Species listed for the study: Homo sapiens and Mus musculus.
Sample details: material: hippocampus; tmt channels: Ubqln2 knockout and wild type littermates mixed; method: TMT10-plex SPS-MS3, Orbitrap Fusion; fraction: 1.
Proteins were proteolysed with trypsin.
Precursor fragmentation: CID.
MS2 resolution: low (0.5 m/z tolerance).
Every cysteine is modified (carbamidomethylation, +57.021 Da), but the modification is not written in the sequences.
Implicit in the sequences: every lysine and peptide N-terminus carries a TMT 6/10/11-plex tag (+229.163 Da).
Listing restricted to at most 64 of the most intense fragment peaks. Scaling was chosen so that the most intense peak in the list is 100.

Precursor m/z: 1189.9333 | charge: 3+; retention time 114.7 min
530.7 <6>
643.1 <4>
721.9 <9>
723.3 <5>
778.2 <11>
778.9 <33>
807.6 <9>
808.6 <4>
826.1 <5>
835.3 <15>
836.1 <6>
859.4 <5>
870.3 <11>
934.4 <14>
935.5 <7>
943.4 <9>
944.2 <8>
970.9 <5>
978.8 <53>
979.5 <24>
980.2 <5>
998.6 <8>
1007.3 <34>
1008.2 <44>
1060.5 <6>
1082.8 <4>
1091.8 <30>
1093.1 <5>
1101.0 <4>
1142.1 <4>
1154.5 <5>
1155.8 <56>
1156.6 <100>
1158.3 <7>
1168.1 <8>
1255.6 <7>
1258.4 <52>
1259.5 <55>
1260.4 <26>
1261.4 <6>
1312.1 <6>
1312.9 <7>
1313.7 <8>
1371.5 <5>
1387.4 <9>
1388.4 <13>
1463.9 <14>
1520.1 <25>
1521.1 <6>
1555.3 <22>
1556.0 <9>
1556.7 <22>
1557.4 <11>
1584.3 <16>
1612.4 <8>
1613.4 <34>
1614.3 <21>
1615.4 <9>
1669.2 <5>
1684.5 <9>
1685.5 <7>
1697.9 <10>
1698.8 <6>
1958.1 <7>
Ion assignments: [(643.1, "y_6"), (530.7, "y_11^2"), (1258.4, "y_13"), (1387.4, "y_14"), (1612.4, "y_17"), (1613.4, "y_32^2"), (721.9, "b_11^2"), (978.8, "b_16^2"), (1155.8, "b_20^2"), (1312.1, "b_23^2"), (1520.1, "b_28^2"), (778.2, "y_16^2 or b_12^2"), (835.3, "a_6 or b_13^2"), (1007.3, "y_21^2 or b_17^2"), (1555.3, "y_16 or b_12"), (1556.0, "y_31-17^2 or y_31-18^2")]
Leading candidate: LPHNATTGYEELLSEAGPAEPTDSSGALQGGLR
Assignment confidence: 0.90
Monoisotopic mass: 3566.7692 Da | Species: Mus musculus | Order not shown by the fragments: P2-E11, L12-A16, G17-A19, P21-T22, S24-A27, Q29-R33